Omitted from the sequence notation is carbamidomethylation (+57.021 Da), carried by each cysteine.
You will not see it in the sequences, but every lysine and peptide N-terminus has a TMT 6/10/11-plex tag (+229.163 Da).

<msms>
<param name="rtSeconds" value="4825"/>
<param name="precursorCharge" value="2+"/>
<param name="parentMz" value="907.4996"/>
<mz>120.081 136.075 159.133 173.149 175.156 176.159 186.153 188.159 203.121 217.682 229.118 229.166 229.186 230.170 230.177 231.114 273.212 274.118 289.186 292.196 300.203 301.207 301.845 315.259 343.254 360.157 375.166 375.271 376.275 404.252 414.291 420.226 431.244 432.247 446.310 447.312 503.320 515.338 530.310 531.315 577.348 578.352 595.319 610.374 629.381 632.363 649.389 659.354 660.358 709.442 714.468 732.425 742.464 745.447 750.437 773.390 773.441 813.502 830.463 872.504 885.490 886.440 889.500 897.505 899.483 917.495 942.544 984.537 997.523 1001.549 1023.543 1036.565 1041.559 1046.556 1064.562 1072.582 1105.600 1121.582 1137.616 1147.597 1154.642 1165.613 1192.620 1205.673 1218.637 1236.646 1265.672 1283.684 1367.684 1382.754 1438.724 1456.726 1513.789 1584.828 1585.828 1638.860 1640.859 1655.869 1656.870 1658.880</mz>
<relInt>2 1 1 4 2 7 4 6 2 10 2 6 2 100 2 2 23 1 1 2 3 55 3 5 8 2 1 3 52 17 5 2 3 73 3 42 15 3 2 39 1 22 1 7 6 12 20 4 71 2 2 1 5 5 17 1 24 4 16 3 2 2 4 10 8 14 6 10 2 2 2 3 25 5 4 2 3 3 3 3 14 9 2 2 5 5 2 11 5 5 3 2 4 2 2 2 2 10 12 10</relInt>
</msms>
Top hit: AMVELGSFTAMAK [0.99]
PTMs: only the fixed ones | Chemical formula: C75[13C]8H138N16[15N]2O22S2 | Precursor mass error: -2.0 ppm | Matched intensity: 80% | Bond coverage: 12 of 12 | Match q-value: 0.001 | Source protein: Hemocyanin type 1 (A0A7R6RYX0) | Position in protein: 3361-3373 | Precursor neutral mass: 1812.985 Da
Annotated peaks:
| m/z | ion |
|---|---|
| 230.170 | intact tag |
| 432.247 | b2 |
| 660.358 | b4 |
| 301.207 | b1 |
| 376.275 | y1 |
| 447.312 | y2 |
| 531.315 | b3 |
| 1041.559 | y8 |
| 773.441 | b5 |
| 273.212 | a1 |
| 578.352 | y3 |
| 649.389 | y4 |
| 750.437 | y5 |
| 404.252 | a2 |
| 830.463 | b6 |
| 503.320 | a3 |
| 917.495 | b7 |
| 1154.642 | y9 |
| 632.363 | y4-NH3 |
| 1283.684 | y10 |
| 897.505 | y6 |
| 984.537 | y7 |
| 1165.613 | b9 |
| 899.483 | b7-H2O |
| 1367.684 | b11 |
| 745.447 | a5 |
| 1382.754 | y11 |
| 1218.637 | b10-H2O |
| 1046.556 | b8-H2O |
| 1236.646 | b10 |
| 1064.562 | b8 |
| 889.500 | a7 |
| 1513.789 | y12 |
| 1036.565 | a8 |
| 1438.724 | b12 |
| 1147.597 | b9-H2O |
| 1137.616 | y9-NH3 |
| 203.121 | internal MV-CO |
| 120.081 | immonium F |
| 360.157 | internal MVE |
| 1265.672 | y10-H2O |
| 1023.543 | y8-H2O |
| 229.118 | internal VE |
| 231.114 | internal MV |
| 732.425 | y5-H2O |

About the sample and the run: Material from Haliotis discus hannai was analysed. Experimental condition: run type: fraction series; material: cerebral ganglion; time of day: 00:00 (group D) and 12:00 (group L) mixed in TMT set. Digestion enzyme: trypsin. Fragmentation was carried out by HCD, with LTQ FT as the instrument.